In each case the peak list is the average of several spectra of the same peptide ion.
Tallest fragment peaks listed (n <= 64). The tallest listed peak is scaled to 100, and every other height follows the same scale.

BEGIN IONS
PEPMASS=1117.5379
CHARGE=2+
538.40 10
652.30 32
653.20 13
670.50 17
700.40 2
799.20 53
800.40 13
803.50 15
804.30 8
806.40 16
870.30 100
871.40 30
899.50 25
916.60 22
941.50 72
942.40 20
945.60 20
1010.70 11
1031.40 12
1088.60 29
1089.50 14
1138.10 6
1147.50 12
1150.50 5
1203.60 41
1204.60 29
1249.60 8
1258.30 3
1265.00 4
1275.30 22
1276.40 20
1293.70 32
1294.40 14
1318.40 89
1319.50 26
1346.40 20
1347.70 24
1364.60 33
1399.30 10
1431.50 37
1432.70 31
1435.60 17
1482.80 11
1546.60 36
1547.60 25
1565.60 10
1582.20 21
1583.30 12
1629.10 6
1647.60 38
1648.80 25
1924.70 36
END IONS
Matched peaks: {"y4": 538.40, "y5": 652.30, "y6": 799.20, "y7": 870.30, "y8": 941.50, "y9": 1088.60, "y10": 1203.60, "y11": 1318.40, "y12": 1431.50, "y13": 1546.60, "y14": 1647.60, "b7": 803.50, "b8": 916.60, "b9": 1031.40, "b11": 1293.70, "b12": 1364.60, "b13": 1435.60, "b17": 1924.70, "y16-H2O^2": 945.60, "b6-H2O": 670.50, "b8-NH3": 899.50, "b12-H2O": 1346.40, "b12-NH3": 1347.70, "b14-NH3": 1565.60, "y5 iso1": 653.20, "y7 iso1": 871.40, "y8 iso1": 942.40, "y9 iso1": 1089.50, "y10 iso1": 1204.60, "y11 iso1": 1319.50, "y12 iso1": 1432.70, "y13 iso1": 1547.60}
Matches:
- VNIFLTDIDDFAAM[Oxidation]NEVYK [almost certain, 99%]
Formula: C101H152N22O33S
Monoisotopic mass: 2233.0613 Da
Taxon: Schizosaccharomyces pombe
Residues whose order the peaks leave open: V1-L5, E16-V17, Y18-K19

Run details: Sample: Schizosaccharomyces pombe. Fragmentation was carried out by CID. Expect fragment mass errors of up to 0.5 m/z.